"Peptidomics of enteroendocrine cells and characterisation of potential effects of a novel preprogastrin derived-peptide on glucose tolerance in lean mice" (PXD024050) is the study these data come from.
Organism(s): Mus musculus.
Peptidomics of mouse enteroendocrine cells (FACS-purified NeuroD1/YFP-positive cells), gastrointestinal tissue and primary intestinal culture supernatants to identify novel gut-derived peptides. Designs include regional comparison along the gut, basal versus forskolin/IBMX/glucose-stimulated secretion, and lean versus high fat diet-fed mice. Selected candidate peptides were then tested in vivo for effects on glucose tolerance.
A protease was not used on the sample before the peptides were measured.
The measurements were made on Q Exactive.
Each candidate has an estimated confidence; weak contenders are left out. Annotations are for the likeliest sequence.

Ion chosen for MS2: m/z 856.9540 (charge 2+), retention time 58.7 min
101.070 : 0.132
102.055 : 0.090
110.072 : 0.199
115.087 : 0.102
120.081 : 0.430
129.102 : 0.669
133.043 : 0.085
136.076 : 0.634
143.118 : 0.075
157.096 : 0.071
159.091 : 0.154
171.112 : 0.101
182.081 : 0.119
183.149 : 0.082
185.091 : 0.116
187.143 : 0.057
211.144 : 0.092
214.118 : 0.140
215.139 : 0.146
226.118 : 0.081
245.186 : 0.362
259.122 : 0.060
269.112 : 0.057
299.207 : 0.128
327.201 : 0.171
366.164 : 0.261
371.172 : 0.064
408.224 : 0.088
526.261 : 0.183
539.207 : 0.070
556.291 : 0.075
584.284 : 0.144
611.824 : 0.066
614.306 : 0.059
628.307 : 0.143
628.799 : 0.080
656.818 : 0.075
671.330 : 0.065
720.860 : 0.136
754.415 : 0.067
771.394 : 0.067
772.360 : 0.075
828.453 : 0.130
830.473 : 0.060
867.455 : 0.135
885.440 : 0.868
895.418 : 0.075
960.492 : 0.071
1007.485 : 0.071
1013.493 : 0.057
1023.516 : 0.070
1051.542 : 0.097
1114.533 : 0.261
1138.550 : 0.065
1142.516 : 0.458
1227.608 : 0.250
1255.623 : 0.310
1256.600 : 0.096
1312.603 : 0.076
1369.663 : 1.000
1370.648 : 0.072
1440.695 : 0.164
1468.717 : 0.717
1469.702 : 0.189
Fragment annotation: 245.186 = y2, 215.139 = b2, 771.394 = b7, 885.440 = b8, 1142.516 = b10, 628.307 = b11^2, 656.818 = b12^2, 1369.663 = b13, 1468.717 = b14, 187.143 = a2, 1114.533 = a10, 214.118 = internal-GGV, 327.201 = internal-IGGV, 371.172 = internal-PC[Carbamidomethyl]I, 584.284 = internal-PC[Carbamidomethyl]IGGV, 133.043 = Imm-C(cam)
Best match: LTADDRVNPC[Carbamidomethyl]IGGVIL [0.99]
PTMs: carbamidomethylation on C10
Calculated monoisotopic mass: 1711.8927 Da
Intensity explained: 42%
Bond coverage: 8 of 15
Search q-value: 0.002
Neutral mass: 1711.893 Da